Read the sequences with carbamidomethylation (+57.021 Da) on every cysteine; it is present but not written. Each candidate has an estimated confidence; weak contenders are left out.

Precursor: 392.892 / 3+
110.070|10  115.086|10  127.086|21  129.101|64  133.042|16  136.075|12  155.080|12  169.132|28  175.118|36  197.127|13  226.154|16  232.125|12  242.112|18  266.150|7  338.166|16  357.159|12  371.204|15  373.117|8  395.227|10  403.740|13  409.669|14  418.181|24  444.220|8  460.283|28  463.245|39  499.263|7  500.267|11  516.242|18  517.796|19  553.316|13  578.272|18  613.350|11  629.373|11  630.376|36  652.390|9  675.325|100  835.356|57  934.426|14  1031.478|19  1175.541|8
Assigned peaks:
immonium H	110.07
a2+	115.09
y1+	175.12
y6-NH3++	395.23
y6++	403.74
y7++	460.28
y8++	517.80
y9++	553.32
y5-NH3+	652.39
Top hit: AADLHQRPLR (confident, 99%)
Molecular formula: C50H85N19O14; Monoisotopic mass: 1175.6523 Da; Share of listed intensity explained: 18%; Source protein: D-glycerol 3-phosphate phosphatase (Rv1692, O33194); Location: 314-323; Taxon: Mycobacterium tuberculosis; Observed mass: 1175.654 Da; Residues the ladder does not order: H5-L9
Likely co-fragmented peptide: APKPGSPVCPDCKR/4 at m/z 392.95, with y3+ 463.25, y4+ 578.27, y5+ 675.33, y6+ 835.36, y7+ 934.43, y8+ 1031.48

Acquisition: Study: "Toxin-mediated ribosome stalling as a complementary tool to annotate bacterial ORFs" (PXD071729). Species sampled: Mycobacterium tuberculosis H37Rv. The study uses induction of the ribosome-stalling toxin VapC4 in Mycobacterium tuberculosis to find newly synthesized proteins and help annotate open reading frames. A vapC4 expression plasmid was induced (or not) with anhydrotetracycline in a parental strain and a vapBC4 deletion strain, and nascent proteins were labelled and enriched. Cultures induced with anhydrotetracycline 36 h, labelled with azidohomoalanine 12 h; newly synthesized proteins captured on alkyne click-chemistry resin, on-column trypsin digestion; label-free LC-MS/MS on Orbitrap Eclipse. Digestion protease: trypsin. Recorded on Orbitrap Eclipse.